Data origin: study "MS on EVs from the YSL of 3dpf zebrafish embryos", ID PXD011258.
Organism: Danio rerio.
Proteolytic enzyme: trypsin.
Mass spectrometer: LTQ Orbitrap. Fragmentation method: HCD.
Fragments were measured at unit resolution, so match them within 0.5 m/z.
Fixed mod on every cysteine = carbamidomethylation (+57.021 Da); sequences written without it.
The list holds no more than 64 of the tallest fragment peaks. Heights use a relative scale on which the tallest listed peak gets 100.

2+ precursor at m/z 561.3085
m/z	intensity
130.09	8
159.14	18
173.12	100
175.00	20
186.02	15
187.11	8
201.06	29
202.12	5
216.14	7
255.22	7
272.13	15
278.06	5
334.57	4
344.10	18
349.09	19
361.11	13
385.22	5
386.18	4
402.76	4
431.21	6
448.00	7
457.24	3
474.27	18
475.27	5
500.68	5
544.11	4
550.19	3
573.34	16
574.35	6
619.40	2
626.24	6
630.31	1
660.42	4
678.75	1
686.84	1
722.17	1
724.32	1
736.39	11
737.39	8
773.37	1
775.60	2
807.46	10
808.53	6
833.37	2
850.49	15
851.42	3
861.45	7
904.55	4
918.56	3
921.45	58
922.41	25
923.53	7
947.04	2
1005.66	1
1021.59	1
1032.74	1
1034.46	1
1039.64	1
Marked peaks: 175.00 is y1, 361.11 is y2, 474.27 is y3, 573.34 is y4, 736.39 is y5, 850.49 is y6, 921.45 is y7, 201.06 is b2, 272.13 is b3, 386.18 is b4, 344.10 is y2-NH3, 457.24 is y3-NH3, 833.37 is y6-NH3, 630.31 is b6-H2O, 173.12 is a2, 159.14 is imm(W), 475.27 is y3 isotope, 574.35 is y4 isotope, 851.42 is y6 isotope, 922.41 is y7 isotope
Putative peptide: TVANYVIWR
Match confidence: almost certain
Precursor error: -0.4 ppm | Cleavages seen: 7 of 8 | Source protein: Phosphate-regulating neutral endopeptidase PHEX isoform X1 (phex, A0AC58IPQ3) | Position in protein: 357-365 | Organism: Danio rerio | Observed mass: 1120.602 Da